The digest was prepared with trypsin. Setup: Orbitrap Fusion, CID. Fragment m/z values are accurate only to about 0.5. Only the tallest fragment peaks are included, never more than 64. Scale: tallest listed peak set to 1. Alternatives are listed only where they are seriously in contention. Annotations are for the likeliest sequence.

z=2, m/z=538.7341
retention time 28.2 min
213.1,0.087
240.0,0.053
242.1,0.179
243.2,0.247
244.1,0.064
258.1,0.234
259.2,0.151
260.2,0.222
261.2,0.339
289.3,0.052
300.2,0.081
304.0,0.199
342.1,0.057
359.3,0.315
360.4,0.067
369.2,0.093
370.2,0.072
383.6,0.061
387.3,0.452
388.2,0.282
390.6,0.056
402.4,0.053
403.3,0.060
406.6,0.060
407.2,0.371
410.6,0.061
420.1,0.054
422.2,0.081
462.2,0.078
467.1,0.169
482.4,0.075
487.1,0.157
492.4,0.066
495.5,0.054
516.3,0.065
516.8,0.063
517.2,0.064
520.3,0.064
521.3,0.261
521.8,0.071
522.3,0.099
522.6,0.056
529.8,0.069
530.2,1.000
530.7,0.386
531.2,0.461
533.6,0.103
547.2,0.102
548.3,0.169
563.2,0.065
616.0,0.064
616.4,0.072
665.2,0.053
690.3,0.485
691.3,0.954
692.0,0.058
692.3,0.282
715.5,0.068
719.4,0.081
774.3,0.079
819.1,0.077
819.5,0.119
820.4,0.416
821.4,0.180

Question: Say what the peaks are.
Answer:
mz,ion
304.0,y2
690.3,y5
819.5,y6
467.1,y7^2
258.1,b3
387.3,b4
547.2,b5
369.2,b4-18

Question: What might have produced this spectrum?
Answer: {"SGLEC[+57.0215]PEER": 0.99}